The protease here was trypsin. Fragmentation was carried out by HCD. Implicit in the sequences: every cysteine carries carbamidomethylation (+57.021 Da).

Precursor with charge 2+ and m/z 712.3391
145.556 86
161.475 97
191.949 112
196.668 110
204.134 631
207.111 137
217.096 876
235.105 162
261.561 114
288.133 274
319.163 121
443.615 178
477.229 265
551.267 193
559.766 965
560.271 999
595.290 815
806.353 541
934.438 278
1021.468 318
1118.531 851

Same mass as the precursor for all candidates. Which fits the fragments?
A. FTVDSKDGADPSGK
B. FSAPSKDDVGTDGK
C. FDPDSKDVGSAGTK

Pick B, FSAPSKDDVGTDGK.

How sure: almost certain
Peak annotations: 560.271 (y11++ isotope); 559.766 (y11++); 217.096 (b2-H2O); 1118.531 (y11); 595.290 (y12++); 204.134 (y2); 806.353 (y8); 1021.468 (y10); 934.438 (y9); 288.133 (b3-H2O); 477.229 (y5); 551.267 (y11-NH3++); 235.105 (b2); 207.111 (a2); 319.163 (y3)